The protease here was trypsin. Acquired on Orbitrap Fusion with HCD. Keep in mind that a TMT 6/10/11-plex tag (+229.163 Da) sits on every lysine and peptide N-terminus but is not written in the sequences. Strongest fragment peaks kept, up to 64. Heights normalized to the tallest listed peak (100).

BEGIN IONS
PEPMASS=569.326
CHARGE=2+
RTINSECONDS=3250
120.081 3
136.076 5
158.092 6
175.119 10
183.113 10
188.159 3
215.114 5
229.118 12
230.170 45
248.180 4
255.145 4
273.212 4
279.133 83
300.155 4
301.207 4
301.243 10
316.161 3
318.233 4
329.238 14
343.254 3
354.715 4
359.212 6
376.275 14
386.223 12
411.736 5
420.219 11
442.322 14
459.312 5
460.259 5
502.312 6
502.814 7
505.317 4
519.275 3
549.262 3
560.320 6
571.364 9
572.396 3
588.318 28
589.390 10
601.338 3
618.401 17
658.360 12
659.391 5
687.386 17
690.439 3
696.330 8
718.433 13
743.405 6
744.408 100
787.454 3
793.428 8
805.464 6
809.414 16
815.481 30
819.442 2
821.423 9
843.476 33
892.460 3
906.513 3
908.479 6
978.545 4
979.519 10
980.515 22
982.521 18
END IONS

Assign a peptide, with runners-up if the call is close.
1) VLFESTGR (0.99)

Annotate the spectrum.
immonium F 120.081
y1-NH3 158.092
y1 175.119
y2-NH3 215.114
whole tag 230.170
a1 301.243
y3-NH3 316.161
b1 329.238
y4 420.219
b2 442.322
y5 549.262
parent-H2O^2+ 560.320
b3 589.390
a4 690.439
y6 696.330
b4 718.433
b5-H2O 787.454
b5 805.464
y7 809.414
b6 906.513